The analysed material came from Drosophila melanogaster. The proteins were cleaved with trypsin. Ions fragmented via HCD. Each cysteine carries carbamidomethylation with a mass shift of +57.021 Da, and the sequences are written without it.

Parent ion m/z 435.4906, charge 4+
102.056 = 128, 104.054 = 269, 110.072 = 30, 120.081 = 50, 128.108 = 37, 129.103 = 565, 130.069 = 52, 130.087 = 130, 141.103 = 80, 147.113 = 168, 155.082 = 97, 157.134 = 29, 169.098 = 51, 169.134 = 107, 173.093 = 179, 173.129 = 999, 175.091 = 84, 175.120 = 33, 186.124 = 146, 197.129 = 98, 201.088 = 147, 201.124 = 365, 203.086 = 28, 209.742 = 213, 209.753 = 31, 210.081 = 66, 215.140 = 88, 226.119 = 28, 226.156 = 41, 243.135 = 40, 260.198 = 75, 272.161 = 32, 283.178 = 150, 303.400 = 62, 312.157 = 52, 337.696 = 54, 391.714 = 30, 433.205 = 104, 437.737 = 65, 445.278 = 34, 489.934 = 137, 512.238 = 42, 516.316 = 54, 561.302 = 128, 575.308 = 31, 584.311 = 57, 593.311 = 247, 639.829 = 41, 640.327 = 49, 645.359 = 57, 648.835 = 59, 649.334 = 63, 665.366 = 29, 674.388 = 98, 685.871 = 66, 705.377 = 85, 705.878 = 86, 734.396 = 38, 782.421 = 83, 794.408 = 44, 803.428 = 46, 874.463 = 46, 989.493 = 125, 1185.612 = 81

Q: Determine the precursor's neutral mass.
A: It comes to 1737.933 Da, via (m/z − 1.00728) × 4.

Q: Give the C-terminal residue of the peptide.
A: The residue is lysine (K).

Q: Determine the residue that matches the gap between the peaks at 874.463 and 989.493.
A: Between the peaks lies a gap of 115.030, matching aspartate (D), for which the residue mass is 115.027.

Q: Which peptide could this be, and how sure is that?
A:
* SLAPGKPVDAEIKNGDK: 99%

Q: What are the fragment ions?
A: immonium E 102.06; y1-18 129.10; y1-17 130.09; internal-AP-28 141.10; y1 147.11; internal-PG 155.08; internal-AP 169.10; internal-PV-28 169.13; internal-AE-28 173.09; a2 173.13; internal-GK 186.12; internal-PV 197.13; internal-AE 201.09; b2 201.12; internal-EI-28 215.14; internal-APG 226.12; internal-KP 226.16; internal-EI 243.14; b3 272.16; internal-PGK 283.18; internal-PVD 312.16; y6(2+) 337.70; y4 433.21; y8(2+) 437.74; y14(3+) 489.93; internal-PVDAE 512.24; y5 561.30; y11-18(2+) 584.31; y11(2+) 593.31; b13-17(2+) 645.36; y6 674.39; y13(2+) 685.87; y14(2+) 734.40; y7 803.43; y8 874.46; y9 989.49; y11 1185.61

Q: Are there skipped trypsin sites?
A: 1 skipped, after K13.